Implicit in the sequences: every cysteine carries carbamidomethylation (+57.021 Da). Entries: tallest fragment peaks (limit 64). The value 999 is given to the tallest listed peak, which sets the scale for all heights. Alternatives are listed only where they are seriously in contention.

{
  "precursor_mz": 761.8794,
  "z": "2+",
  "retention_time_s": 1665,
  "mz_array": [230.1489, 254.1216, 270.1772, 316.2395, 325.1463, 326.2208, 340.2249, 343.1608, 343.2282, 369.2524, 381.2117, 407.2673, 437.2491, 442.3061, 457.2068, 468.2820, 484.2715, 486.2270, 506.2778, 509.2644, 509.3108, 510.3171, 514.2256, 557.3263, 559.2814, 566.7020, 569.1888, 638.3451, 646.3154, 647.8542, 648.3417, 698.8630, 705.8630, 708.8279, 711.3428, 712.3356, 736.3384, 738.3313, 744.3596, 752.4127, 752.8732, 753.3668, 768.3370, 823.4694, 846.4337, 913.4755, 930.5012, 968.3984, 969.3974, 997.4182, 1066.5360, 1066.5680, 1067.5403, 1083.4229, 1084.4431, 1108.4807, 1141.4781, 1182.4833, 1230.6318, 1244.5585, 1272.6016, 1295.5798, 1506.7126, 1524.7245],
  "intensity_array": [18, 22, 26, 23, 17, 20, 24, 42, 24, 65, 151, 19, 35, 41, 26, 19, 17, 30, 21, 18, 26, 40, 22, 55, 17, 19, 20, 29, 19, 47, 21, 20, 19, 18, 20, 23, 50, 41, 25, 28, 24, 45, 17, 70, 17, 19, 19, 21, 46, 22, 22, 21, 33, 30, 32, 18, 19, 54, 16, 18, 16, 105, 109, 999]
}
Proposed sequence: NDLNGGESNIKFSK (prob. 90%)
Modifications: none
Calculated mass: 1521.7423 Da
Precursor error: +1.3 ppm
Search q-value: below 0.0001
Observed mass: 1521.744 Da
Ions assigned: b3-H2O = 325.1463; b3 = 343.1608; y3 = 381.2117; b4 = 457.2068; y4 = 509.3108; b5 = 514.2256; y12-H2O++ = 638.3451; parent-H2O++ = 752.8732; parent-NH3++ = 753.3668; y7 = 823.4694; b10-NH3 = 997.4182; y10 = 1066.5680; b12-NH3 = 1272.6016
Probably mixed in: TKLVDDDGEDVYR, charge 2, m/z 762.86; its peaks: b2 = 230.1489; y3 = 437.2491; b4 = 442.3061; y8 = 968.3984; y9 = 1083.4229; y11 = 1295.5798

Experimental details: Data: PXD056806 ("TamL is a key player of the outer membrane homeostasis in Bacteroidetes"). The sample comes from Flavobacterium johnsoniae. Experimental condition: medium: CYE medium. Proteolysis was carried out with trypsin. The mass spectrometer was timsTOF Pro.